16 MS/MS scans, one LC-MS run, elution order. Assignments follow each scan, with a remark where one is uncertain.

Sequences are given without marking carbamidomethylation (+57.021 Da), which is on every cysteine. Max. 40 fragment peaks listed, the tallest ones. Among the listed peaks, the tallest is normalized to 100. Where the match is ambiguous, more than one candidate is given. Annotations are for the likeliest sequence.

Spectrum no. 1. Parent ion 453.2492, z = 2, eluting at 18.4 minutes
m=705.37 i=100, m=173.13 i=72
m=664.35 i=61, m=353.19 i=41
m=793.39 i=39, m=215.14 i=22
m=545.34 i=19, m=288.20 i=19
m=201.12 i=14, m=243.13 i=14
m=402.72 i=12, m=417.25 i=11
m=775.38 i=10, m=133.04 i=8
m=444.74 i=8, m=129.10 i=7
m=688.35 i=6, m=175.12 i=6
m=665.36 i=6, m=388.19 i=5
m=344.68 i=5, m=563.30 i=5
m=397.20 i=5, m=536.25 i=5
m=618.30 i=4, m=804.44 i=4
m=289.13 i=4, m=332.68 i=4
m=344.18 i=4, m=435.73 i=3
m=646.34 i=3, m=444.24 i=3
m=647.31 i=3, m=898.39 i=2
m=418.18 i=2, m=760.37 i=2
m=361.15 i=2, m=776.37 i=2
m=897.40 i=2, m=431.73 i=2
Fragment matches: y1 +R (175.12), y2 +I (288.20), y3 +E (417.25), y4 +K (545.34), y5 +C (705.37), y5(2+) (353.19), y6 +V (804.44), y6(2+) (402.72), b2 +TV (201.12), b3 +C (361.15), b5 +KE (618.30), y5-NH3 (688.35), y5-H2O(2+) (344.18), y5-NH3(2+) (344.68), a2 (173.13), precursor-H2O(2+) (444.24), precursor-NH3(2+) (444.74), internal CK (289.13), internal CKE (418.18), imm(C(cam)) (133.04)
Best match: TVCKEIR
Certainty: almost certain
Modified residues: only the fixed ones; Species: Mus musculus
Likely co-fragmented peptide: IETMREK (2+, m/z 453.74): b2 (243.13), y4 (563.30), y5 (664.35), b6 (760.37), y6 (793.39)

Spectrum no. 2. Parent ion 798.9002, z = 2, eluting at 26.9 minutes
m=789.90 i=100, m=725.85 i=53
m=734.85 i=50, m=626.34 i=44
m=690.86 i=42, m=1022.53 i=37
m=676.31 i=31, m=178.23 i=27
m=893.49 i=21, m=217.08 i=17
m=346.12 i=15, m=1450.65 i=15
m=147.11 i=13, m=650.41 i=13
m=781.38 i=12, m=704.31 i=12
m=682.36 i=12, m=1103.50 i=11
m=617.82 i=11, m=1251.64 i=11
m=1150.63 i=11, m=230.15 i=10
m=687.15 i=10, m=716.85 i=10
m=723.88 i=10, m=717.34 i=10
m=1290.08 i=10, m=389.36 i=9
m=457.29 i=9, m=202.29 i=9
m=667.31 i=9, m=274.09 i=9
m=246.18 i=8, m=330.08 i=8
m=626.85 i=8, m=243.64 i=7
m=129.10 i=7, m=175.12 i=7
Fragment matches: y1 +K (147.11), y2 +V (246.18), y5 +RFT (650.41), y7 +NE (893.49), y8 +E (1022.53), y9 +K (1150.63), y10 +T (1251.64), y10(2+) (626.34), y11(2+) +E (690.86), b2 +SE (217.08), b3 +E (346.12), b6 +TKE (704.31), b9 +NER (1103.50), b11(2+) +FT (676.31), b12 +V (1450.65), b12(2+) (725.85), y1-H2O (129.10), y10-NH3(2+) (617.82), b11-H2O(2+) (667.31), b12-H2O(2+) (716.85), b12-NH3(2+) (717.34), precursor-H2O(2+) (789.90), internal TK (230.15)
Best match: SEETKENERFTVK
Certainty: almost certain
Modified residues: none; Species: Bos taurus

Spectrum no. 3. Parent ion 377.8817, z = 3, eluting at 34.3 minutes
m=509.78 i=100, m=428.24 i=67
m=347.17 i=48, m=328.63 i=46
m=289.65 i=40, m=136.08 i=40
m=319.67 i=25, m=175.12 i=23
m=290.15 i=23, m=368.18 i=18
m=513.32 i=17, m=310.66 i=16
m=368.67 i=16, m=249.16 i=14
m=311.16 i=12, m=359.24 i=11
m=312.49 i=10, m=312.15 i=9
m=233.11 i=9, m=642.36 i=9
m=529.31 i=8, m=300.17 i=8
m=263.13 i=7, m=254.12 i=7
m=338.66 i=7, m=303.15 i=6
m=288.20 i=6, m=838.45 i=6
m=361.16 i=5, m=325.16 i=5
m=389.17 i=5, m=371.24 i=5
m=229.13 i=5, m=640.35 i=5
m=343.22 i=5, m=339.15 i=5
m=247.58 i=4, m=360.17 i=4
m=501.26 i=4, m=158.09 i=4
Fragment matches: y1 +R (175.12), y2 +L (288.20), y4 +PQ (513.32), y5 +E (642.36), y7(2+) +GR (428.24), y8(2+) +Y (509.78), y1-NH3 (158.09), y7-NH3 (838.45), y8-NH3(2+) (501.26), a2 (249.16), imm(Y) (136.08)
Best match: LYGREPQLR
Certainty: almost certain
Modified residues: none; Species: Mus musculus

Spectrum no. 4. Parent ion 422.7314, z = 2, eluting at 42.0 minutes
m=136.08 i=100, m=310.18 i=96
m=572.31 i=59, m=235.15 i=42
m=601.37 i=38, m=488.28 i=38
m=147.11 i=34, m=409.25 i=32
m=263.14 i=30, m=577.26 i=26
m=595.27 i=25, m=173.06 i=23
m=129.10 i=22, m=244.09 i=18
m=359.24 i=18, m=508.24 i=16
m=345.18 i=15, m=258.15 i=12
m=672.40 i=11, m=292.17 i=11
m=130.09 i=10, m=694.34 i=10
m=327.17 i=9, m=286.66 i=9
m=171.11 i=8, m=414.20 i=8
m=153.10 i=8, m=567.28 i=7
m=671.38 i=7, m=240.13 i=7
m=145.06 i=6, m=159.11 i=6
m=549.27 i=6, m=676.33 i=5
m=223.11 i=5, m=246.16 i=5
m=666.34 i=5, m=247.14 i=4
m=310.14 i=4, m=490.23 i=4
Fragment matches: y2 +AR (246.16), y3 +L (359.24), y4 +E (488.28), y5 +L (601.37), y6 +A (672.40), b2 +DG (173.06), b3 +A (244.09), a2 (145.06)
Best match: DGALELAR
Certainty: almost certain
Modified residues: none; Species: Bos taurus
Likely co-fragmented peptide: KESYSVYVYK (3+, m/z 422.55): y1 (147.11), b2 (258.15), y2 (310.18), b3 (345.18), y3 (409.25), b4 (508.24), y4 (572.31), b5 (595.27), y5 (671.38), b6 (694.34)

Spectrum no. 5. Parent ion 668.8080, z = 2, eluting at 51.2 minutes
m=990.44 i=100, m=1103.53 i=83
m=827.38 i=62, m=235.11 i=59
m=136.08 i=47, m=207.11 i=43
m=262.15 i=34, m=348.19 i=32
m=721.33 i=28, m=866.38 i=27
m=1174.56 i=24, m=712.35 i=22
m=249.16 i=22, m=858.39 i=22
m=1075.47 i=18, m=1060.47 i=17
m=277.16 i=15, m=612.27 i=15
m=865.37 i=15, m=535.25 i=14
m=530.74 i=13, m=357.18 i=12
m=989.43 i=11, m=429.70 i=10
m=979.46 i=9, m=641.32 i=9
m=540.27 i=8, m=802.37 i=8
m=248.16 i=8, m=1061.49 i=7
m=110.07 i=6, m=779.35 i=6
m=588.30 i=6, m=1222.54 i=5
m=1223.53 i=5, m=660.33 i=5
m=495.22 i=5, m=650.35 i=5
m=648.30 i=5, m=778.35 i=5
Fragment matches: y2 +SR (262.15), y5 +GTD (535.25), y6 +W (721.33), y7 +H (858.39), y7(2+) (429.70), y8 +M (989.43), y8(2+) (495.22), y9 +A (1060.47), y9(2+) (530.74), y10 +Y (1223.53), y10(2+) (612.27), b2 +IY (277.16), b3 +A (348.19), b6 +MHW (802.37), b9 +GTD (1075.47), a2 (249.16), imm(H) (110.07), imm(Y) (136.08)
Best match: IYAMHWGTDSR
Certainty: almost certain
Modified residues: none
Likely co-fragmented peptide: YALYDATYETK (2+, m/z 669.32): b2 (235.11), y2 (248.16), y4 (540.27), y5 (641.32), y6 (712.35), y7 (827.38), y8 (990.44), y9 (1103.53), y10 (1174.56)

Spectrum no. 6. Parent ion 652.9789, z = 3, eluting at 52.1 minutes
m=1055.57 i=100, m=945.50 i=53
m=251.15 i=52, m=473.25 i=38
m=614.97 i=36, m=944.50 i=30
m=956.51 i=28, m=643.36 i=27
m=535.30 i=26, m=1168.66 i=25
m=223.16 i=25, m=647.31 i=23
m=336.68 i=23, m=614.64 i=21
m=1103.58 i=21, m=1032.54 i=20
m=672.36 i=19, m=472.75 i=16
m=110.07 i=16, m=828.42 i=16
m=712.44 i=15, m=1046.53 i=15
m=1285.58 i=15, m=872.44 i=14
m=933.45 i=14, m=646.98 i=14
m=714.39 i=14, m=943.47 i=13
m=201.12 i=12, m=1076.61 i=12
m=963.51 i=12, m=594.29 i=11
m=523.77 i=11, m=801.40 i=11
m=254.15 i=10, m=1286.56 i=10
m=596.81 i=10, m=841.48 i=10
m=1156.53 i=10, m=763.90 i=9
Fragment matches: y5 (535.30), y6 +H (672.36), y6(2+) (336.68), y7 +E (801.40), y8 +A (872.44), y9 +A (943.47), y14(2+) (763.90), y15(2+) +E (828.42), y17(3+) +GE (614.64), b11 (1156.53), b12 +E (1285.58), precursor-H2O(3+) (646.98), precursor-NH3(3+) (647.31), imm(H) (110.07), y17(3+) iso1 (614.97)
Best match: DGEEEARQVAAEHGFGVR
Certainty: highly likely
Modified residues: none; Species: Mus musculus
Likely co-fragmented peptide: HLVDEPQNLIK (2+, m/z 653.36): b2 (251.15), b5 (594.29), y6 (712.44), y7 (841.48), b8 (933.45), y8 (956.51), b9 (1046.53), y9 (1055.57), y10 (1168.66)

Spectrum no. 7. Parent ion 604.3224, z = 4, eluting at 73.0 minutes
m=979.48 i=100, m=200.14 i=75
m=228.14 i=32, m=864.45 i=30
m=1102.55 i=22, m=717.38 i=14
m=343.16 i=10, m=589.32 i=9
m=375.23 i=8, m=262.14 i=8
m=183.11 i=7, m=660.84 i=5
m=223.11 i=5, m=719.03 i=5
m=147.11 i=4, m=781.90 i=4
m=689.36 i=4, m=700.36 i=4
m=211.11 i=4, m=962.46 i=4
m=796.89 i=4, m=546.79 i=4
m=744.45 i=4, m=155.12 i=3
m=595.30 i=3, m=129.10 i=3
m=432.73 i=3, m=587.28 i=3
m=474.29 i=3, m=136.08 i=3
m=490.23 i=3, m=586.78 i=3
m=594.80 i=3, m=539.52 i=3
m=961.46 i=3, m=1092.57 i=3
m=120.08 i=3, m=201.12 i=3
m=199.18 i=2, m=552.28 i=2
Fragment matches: y1 +K (147.11), y6 (717.38), y14(2+) (796.89), y1-H2O (129.10), y3-NH3(2+) (200.14), y6-NH3 (700.36), a2 (199.18)
Best match: ILLQGTPVAQM[Oxidation]TEDAIDGERLK
Certainty: about even
Likely co-fragmented peptide: NLDFQDVLDK (2+, m/z 603.81): b2 (228.14), y2 (262.14), b3 (343.16), y3 (375.23), y4 (474.29), b4 (490.23), y5 (589.32), y7 (864.45), y8 (979.48)

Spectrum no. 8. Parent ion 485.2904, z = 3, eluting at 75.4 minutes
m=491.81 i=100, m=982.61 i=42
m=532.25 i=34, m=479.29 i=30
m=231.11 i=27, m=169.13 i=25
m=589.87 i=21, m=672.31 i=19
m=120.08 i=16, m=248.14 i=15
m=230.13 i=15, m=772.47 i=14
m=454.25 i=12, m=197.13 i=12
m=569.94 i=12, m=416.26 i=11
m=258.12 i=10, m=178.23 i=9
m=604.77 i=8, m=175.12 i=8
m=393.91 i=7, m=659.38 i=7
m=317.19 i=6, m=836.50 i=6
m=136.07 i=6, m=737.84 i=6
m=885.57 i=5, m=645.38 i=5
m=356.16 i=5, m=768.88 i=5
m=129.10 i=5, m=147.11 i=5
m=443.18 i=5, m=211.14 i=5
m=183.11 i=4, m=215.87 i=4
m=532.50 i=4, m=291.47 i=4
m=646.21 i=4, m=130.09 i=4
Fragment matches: y1 +K (147.11), y5 (659.38), y6 +I (772.47), y7 +L (885.57), y8 +P (982.61), y8(2+) (491.81), b10(2+) (589.87), y1-H2O (129.10), y1-NH3 (130.09), b2-H2O (258.12), b3-NH3 (356.16), b4-H2O (454.25), b11-H2O(2+) (645.38), a2 (248.14), precursor-H2O(3+) (479.29), internal PV-CO (169.13), internal PV (197.13), internal PL (211.14), imm(F) (120.08)
Best match: QFPVPLINRLEK
Certainty: almost certain
Modified residues: none; Species: Mus musculus

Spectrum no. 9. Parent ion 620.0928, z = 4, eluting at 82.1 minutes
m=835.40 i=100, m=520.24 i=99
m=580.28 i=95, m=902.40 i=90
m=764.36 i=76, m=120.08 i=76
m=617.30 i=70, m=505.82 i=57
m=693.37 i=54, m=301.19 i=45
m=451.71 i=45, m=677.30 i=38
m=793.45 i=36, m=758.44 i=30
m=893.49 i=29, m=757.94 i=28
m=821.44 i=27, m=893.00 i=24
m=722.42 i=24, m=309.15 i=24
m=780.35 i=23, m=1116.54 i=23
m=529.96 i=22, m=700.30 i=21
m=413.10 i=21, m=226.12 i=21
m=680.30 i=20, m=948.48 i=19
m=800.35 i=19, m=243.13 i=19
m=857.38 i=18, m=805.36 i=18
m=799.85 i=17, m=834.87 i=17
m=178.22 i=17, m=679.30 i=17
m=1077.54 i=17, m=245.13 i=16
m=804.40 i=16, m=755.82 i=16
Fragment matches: y5 (580.28), y6 +I (693.37), y7 +Q (821.44), b12(2+) (722.42), b13(2+) +A (757.94), b14(2+) +A (793.45), b16(2+) +AQ (893.00), y7-NH3 (804.40), imm(F) (120.08), b13(2+) iso1 (758.44)
Best match: RLLEFNQGKLPFAAAQIGNSFR
Certainty: highly likely
Modified residues: none; Species: Mus musculus

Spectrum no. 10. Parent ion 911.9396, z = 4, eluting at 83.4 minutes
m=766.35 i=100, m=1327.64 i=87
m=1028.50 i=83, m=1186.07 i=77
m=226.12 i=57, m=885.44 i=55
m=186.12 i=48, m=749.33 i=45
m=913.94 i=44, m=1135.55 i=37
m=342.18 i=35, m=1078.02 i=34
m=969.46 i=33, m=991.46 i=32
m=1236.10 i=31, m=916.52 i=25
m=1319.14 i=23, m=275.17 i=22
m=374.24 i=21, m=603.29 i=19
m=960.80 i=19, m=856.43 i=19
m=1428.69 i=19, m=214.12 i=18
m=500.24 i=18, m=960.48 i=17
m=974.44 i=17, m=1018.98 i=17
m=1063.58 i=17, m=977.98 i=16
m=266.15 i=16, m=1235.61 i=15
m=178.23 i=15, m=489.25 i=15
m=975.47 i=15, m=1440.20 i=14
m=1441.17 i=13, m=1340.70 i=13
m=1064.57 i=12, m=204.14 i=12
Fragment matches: y2 +GK (204.14), y3 +A (275.17), y4 +V (374.24), y10 (916.52), y11 +F (1063.58), y13 +NY (1340.70), y25(2+) (1327.64), y25(3+) (885.44), y27(2+) +PQ (1440.20), y27(3+) (960.48), b2 +NV (214.12), b3 +Q (342.18), b4 +F (489.25), b5 +N (603.29), b6 +Y (766.35), b8 +PQ (991.46), y25-NH3(2+) (1319.14), b6-NH3 (749.33), b8-NH3 (974.44), a2 (186.12), internal PQ (226.12)
Best match: NVQFNYPQASVTDVTQNNFHNYFGGSEIVVAGK
Certainty: highly likely
Modified residues: none; Species: Mus musculus

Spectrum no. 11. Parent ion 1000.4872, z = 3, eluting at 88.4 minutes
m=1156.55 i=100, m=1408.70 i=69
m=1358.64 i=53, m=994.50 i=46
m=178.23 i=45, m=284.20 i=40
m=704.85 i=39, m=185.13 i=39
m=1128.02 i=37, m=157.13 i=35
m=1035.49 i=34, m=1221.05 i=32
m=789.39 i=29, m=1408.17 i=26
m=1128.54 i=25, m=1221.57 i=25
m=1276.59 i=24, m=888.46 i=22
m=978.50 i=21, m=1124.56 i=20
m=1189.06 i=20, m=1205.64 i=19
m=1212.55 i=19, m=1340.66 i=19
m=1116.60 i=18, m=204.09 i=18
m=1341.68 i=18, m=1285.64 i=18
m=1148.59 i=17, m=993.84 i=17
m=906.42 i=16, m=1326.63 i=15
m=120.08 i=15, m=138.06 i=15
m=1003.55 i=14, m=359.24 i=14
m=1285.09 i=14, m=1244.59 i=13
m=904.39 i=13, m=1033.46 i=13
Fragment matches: y3 +LAR (359.24), y6 +WED (789.39), y7 +V (888.46), y8 +M[Oxidation] (1035.49), y9 +I (1148.59), y11 +PY (1408.70), y11(2+) (704.85), y19(2+) (1128.02), y20(2+) +G (1156.55), y21(2+) +E (1221.05), y22(2+) +Q (1285.09), y23(2+) +F (1358.64), y24(2+) +V (1408.17), b2 +AI (185.13), b3 +V (284.20), y21-CH4SO(2+) (1189.06), y21-NH3(2+) (1212.55), y22-NH3(2+) (1276.59), y23-CH4SO(2+) (1326.63), a2 (157.13), precursor-H2O(3+) (994.50), imm(F) (120.08)
Best match: AIVFQEGPGSHPDQQPYIM[Oxidation]VWEDLAR
Certainty: highly likely
Modified residues: oxidation on M19; Species: Mus musculus

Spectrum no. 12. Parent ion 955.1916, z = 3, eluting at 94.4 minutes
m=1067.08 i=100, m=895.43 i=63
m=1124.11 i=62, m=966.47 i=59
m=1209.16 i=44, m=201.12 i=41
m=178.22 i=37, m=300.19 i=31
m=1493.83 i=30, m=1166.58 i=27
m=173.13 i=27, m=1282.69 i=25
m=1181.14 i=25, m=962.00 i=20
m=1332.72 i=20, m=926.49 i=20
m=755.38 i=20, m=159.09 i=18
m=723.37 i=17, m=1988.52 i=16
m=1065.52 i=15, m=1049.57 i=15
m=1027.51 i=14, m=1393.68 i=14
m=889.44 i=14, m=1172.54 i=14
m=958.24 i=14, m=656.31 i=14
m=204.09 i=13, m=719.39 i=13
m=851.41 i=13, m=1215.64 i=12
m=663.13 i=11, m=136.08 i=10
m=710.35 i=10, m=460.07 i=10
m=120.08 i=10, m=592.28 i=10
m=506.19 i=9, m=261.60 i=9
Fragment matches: y6 (719.39), y13 (1493.83), y16(2+) +TEQ (926.49), y19(2+) +PIA (1067.08), y22(2+) +GIN (1209.16), y23(2+) +F (1282.69), b2 +SI (201.12), b3 +V (300.19), a2 (173.13), imm(F) (120.08)
Best match: SIVFGINPIATEQPISHNLLLCLASR
Certainty: highly likely
Modified residues: only the fixed ones

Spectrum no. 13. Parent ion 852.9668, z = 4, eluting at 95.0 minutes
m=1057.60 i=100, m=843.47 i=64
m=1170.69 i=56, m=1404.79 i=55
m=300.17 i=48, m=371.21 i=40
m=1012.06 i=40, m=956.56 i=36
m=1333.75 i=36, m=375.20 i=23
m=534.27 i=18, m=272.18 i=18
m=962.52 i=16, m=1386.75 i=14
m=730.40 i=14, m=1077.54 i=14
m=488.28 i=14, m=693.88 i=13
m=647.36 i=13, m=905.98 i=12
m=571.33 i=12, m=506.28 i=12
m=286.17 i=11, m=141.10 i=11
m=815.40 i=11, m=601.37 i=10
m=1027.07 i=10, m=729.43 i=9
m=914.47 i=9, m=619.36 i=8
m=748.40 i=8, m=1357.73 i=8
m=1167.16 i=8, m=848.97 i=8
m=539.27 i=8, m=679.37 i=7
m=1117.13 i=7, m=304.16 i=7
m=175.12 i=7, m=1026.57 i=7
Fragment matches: y1 +R (175.12), y5 (571.33), y5(2+) (286.17), y7 +ED (815.40), y8 +V (914.47), y9 +Y (1077.54), y9(2+) (539.27), y12 +PLV (1386.75), y12(2+) (693.88), y18(2+) (1026.57), y19(3+) +H (730.40), b11 (1357.73), b11(2+) (679.37), b15(2+) (905.98), b16(2+) +L (962.52), b17(2+) +V (1012.06), b19(2+) +PL (1117.13), y18(2+) iso1 (1027.07)
Best match: FRIVLLDESFHPLNELVPLVYVEDPKGNR
Certainty: highly likely
Modified residues: none; Species: Bos taurus
Likely co-fragmented peptide: LWAYLTINQLLAER (2+, m/z 852.48): b2 (300.17), y2 (304.16), b3 (371.21), y3 (375.20), y4 (488.28), b4 (534.27), y5 (601.37), b5 (647.36), y6 (729.43), y7 (843.47), y8 (956.56), y9 (1057.60), y10 (1170.69), y11 (1333.75), y12 (1404.79)

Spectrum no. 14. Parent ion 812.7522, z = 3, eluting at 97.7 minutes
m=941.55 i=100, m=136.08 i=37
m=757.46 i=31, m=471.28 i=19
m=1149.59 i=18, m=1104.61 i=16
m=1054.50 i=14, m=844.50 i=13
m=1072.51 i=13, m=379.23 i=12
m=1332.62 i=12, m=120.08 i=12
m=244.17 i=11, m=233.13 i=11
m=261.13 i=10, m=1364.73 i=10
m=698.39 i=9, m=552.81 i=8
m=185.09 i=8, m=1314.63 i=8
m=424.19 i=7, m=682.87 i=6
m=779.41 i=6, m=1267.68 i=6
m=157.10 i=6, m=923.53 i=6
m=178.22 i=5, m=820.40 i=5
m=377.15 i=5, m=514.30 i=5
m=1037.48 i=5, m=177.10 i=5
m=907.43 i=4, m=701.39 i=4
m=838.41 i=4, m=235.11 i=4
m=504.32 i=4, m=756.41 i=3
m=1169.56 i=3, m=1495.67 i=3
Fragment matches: y2 +PK (244.17), y4 +LF (504.32), y7 +PGV (757.46), y7(2+) (379.23), y8 +S (844.50), y9 +P (941.55), y9(2+) (471.28), y10 +Y (1104.61), y10(2+) (552.81), y11 +Y (1267.68), y12 +P (1364.73), y12(2+) (682.87), y13(2+) +F (756.41), b8 (838.41), b10 +SF (1072.51), b11 +P (1169.56), b12 +Y (1332.62), y9-H2O (923.53), b8-H2O (820.40), b9-H2O (907.43), b10-H2O (1054.50), b12-H2O (1314.63), a2 (177.10), internal GV (157.10), internal PS (185.09), internal PY-CO (233.13), internal FS (235.11), internal PY (261.13), internal PYY (424.19), internal PGVLF (514.30), imm(F) (120.08), imm(Y) (136.08)
Best match: GFSGTFQLSFPYYPSPGVLFPK
Certainty: highly likely
Modified residues: none; Species: Mus musculus

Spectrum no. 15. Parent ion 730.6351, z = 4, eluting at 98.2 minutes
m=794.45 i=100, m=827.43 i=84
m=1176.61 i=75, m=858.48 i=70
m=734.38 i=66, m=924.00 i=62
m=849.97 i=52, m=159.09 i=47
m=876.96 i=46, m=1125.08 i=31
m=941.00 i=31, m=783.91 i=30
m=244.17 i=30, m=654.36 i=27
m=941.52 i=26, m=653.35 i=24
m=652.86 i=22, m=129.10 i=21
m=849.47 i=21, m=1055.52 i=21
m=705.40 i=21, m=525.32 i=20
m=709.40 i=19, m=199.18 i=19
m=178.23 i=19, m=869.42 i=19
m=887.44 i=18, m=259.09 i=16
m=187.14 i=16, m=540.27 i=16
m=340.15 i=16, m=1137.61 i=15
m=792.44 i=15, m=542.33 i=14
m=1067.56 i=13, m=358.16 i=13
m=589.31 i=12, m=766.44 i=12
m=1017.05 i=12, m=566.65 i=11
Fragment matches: y2 +PK (244.17), y5 +GQL (542.33), y6 +Y (705.40), y10 (1176.61), y11(2+) +K (652.86), y12(2+) +L (709.40), y14(2+) +GL (794.45), y15(2+) +Q (858.48), y16(2+) +M (924.00), y17(2+) +W (1017.05), y18(2+) +T (1067.56), y19(2+) +D (1125.08), b2 +EE (259.09), b3 +V (358.16), b8 (887.44), y1-H2O (129.10), y15-H2O(2+) (849.47), y15-NH3(2+) (849.97), b3-H2O (340.15), b5-H2O (540.27), b6-H2O (653.35), b8-H2O (869.42), b9-H2O (1055.52), imm(W) (159.09)
Best match: EEVVTIDTWMQGLLKPTCLYGQLPK
Certainty: almost certain
Modified residues: only the fixed ones

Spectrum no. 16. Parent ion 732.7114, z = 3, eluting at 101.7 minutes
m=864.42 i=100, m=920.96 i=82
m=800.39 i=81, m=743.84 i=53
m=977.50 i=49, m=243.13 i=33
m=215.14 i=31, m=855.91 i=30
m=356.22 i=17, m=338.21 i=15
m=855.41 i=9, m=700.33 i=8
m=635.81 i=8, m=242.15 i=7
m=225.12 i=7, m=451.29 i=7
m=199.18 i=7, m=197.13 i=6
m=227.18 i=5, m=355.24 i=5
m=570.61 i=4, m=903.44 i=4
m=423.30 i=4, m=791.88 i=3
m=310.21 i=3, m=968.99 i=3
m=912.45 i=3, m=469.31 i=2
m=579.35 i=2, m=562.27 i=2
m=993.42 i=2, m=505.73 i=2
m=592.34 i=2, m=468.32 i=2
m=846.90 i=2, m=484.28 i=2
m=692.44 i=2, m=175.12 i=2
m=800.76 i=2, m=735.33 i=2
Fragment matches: y1 +R (175.12), y4 +FRN (592.34), y7(2+) +CEE (505.73), y8(2+) +L (562.27), y9(2+) +F (635.81), y10(2+) +E (700.33), y11(2+) +S (743.84), y12(2+) +L (800.39), y13(2+) +Q (864.42), y14(2+) +L (920.96), y15(2+) +L (977.50), b2 +EL (243.13), b3 +L (356.22), b4 +L (469.31), y7-NH3 (993.42), y11-NH3(2+) (735.33), y12-NH3(2+) (791.88), y13-H2O(2+) (855.41), y13-NH3(2+) (855.91), y14-NH3(2+) (912.45), y15-NH3(2+) (968.99), b2-H2O (225.12), b3-H2O (338.21), b4-H2O (451.29), b5-H2O (579.35), b6-H2O (692.44), a2 (215.14), internal LL-CO (199.18), internal LL (227.18), internal LQ (242.15), internal LLQ (355.24), internal LLLQ (468.32)
Best match: ELLLQLSEFLCEEFRNR
Certainty: almost certain
Modified residues: only the fixed ones; Species: Mus musculus

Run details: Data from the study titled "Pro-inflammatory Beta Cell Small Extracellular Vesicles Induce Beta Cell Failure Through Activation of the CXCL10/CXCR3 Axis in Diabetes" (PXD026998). The sample was sourced from Mus musculus. Experimental condition: strain: MIN6; material: small extracellular vesicles from beta cells; treatment: pro-inflammatory cytokines. The peptides come from proteins digested with trypsin. Acquired on Orbitrap Fusion Lumos with HCD.